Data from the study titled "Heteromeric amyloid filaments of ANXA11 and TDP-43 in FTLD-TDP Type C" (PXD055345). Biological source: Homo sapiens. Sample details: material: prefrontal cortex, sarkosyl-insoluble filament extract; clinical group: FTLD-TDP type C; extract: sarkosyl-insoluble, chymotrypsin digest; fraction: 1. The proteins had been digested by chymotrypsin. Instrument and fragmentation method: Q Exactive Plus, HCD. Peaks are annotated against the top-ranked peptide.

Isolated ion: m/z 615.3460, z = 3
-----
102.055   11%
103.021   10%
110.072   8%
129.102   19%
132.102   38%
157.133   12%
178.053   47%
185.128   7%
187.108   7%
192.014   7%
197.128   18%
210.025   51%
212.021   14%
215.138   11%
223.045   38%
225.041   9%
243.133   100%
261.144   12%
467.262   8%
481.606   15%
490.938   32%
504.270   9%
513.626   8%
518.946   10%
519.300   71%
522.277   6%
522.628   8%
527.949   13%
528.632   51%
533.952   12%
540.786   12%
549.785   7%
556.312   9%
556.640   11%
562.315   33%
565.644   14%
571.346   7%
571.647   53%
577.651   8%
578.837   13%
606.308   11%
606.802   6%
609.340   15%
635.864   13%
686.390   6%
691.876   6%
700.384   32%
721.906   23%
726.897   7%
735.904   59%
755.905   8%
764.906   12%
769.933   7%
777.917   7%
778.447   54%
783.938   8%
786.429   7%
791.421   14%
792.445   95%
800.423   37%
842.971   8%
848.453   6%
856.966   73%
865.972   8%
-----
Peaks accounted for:
- 132.102: y1
- 261.144: y2
- 571.346: b9++
- 635.864: b10++
- 700.384: b11++
- 735.904: b12++
- 792.445: b13++
- 856.966: b14++
- 243.133: y2-H2O
- 691.876: b11-NH3++
- 726.897: b12-H2O++
- 783.938: b13-NH3++
- 848.453: b14-NH3++
- 609.340: p-H2O+++
- 102.055: imm(E)
ID: RQEKITRTKEEALEL
Estimated confidence: 90%
Modified residues: none
Elemental formula: C78H138N24O27
Share of listed intensity explained: 36%
Bonds covered: 6 of 14
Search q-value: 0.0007
Protein match: Peptidyl-prolyl cis-trans isomerase NIMA-interacting 1 (PIN1, Q13526)
Observed mass: 1843.016 Da